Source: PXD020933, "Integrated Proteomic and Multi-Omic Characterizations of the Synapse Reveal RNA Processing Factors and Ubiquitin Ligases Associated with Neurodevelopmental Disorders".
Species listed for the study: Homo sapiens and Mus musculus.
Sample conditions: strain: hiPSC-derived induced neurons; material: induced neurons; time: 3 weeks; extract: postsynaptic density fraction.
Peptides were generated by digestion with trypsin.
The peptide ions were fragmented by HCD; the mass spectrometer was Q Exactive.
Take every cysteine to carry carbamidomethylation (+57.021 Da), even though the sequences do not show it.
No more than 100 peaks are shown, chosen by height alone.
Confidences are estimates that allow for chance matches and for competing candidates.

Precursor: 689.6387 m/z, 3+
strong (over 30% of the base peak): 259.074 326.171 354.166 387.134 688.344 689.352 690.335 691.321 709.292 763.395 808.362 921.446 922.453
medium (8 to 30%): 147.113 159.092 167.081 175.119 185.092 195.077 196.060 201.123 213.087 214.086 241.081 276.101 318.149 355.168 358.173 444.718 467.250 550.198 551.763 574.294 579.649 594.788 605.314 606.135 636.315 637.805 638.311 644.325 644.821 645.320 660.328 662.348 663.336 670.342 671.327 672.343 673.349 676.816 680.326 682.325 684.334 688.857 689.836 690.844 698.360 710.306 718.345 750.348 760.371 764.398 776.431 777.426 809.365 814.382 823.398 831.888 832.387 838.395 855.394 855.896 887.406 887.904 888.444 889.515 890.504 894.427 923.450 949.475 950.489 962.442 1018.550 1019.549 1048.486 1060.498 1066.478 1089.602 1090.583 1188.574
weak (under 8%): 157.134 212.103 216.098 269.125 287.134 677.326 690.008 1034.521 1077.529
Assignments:
y1 +K	147.113
y5	605.314
y6 +G	662.348
y7 +T	763.395
y8 +W	949.475
y9 +Q	1077.529
y11(2+) +M[Oxidation]Q	676.816
y12(2+) +F	750.348
y13(2+) +Y	831.888
y6-H2O	644.325
y9-NH3	1060.498
y10-NH3	1188.574
y10-NH3(2+)	594.788
y11-CH4SO(2+)	644.821
y14-NH3(2+)	887.406
b2-CH4SO	213.087
b2-H2O	259.074
b3-H2O	387.134
b4-H2O	550.198
int. NKD	358.173
Imm-W	159.092
y11-CH4SO(2+)+i	645.320
y7+i	764.398
y13(2+)+i	832.387
y14-NH3(2+)+i	887.904
Candidates, best first: {"EM[Oxidation]QYFM[Oxidation]QQWTGTNKDK": "secure, 99%"}
Mods: oxidation on M2 and oxidation on M6 | Molecular formula: C89H131N23O30S2 | Calculated mass: 2065.8874 Da | Matched intensity: 21% | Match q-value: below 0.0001 | Neutral mass: 2065.894 Da | Order taken from the database: E1-Q3, M6-Q7, T12-D15